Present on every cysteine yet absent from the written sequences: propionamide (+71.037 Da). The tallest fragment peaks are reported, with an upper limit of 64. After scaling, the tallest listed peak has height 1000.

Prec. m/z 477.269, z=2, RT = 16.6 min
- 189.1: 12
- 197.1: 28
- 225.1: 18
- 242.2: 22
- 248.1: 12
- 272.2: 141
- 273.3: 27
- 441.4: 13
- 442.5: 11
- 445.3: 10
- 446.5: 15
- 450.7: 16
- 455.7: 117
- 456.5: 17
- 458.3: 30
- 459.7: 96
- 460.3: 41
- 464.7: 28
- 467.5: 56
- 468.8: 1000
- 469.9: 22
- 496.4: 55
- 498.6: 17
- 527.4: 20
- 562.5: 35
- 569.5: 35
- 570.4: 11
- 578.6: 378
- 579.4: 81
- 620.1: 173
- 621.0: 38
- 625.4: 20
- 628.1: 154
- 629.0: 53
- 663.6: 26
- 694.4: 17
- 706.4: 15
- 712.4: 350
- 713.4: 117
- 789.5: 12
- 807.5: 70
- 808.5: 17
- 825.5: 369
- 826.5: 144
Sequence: KLSEFTTK
Chance of being right: 99%
Not ruled out: none
PTMs: none | Chemical formula: C43H72N10O14 | Theoretical neutral mass: 952.5229 Da | Intensity explained: 28% | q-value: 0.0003 | Neutral mass: 952.523 Da | Order taken from the database: F5-K8
Peak annotations:
mz,ion
242.2,b2
458.3,b4
496.4,y4
625.4,y5
712.4,y6
713.4,y6 iso1
825.5,y7
826.5,y7 iso1

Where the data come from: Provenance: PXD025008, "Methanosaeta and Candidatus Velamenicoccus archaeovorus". The sample: run type: fraction series; organism: Methanosaeta and Candidatus Velamenicoccus archaeovorus (enrichment culture); material: cells; medium: methanogenic medium with limonene as carbon source; extract: 10 000 S pellet (10kS cells); fraction: gel slice 10. Protease used: trypsin. Instrument = LTQ Orbitrap Velos; fragmentation = CID. MS2 resolution: low (0.5 m/z tolerance).